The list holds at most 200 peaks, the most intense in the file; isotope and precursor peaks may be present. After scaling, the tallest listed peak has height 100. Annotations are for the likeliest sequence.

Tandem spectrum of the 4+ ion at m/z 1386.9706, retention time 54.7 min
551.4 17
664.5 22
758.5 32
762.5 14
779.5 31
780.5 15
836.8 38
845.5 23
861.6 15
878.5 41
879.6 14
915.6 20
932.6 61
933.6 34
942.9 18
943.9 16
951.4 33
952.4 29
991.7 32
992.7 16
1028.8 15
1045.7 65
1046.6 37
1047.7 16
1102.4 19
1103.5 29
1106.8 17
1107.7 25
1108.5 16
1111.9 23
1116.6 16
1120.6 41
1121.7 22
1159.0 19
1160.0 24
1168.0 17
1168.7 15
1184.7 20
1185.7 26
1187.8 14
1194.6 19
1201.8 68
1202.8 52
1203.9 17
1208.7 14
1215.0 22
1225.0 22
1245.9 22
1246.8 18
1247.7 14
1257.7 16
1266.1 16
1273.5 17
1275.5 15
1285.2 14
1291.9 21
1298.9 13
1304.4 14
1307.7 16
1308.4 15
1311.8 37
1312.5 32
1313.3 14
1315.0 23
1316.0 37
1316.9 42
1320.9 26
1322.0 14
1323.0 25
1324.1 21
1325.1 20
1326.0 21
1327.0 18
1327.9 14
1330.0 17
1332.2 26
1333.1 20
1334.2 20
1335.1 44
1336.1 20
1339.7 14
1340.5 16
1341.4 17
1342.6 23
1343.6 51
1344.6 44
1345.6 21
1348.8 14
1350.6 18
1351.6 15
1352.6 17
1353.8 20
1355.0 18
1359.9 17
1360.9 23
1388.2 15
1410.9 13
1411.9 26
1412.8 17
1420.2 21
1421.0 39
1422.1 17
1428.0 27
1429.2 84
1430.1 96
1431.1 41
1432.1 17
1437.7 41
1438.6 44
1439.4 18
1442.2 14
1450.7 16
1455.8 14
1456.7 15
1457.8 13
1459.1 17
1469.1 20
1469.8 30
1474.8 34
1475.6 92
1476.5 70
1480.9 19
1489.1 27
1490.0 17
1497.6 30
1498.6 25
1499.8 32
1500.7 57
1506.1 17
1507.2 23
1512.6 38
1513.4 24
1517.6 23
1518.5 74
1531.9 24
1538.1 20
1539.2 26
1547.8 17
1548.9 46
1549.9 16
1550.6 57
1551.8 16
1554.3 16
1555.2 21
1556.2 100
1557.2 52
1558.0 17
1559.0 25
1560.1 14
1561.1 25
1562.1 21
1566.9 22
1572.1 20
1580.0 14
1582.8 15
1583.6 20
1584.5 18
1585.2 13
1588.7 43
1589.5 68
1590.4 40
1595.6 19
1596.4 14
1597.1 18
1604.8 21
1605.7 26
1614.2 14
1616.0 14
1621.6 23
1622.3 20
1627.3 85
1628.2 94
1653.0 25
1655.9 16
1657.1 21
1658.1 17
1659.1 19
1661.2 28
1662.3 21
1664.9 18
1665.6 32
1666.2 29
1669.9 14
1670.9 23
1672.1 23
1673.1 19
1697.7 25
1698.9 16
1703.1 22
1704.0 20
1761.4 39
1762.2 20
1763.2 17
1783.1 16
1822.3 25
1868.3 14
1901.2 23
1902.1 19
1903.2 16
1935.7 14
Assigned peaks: no ion series assigned
Rank 1: unknown

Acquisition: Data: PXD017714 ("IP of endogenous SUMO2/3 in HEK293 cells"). The sample was obtained from Homo sapiens. Sample details: strain: HEK293 Flp-In T-REx; material: cells; genotype: tetracycline-inducible BirA*-glucocorticoid receptor (wild type GR); treatment: vehicle (ethanol); time: 2 h; temperature: 37 °C (no heat shock); extract: SUMO2/3 immunoprecipitation. The proteins had been digested by trypsin. Instrument = LTQ Orbitrap Elite; fragmentation = CID. Fragment tolerance: 0.5 m/z.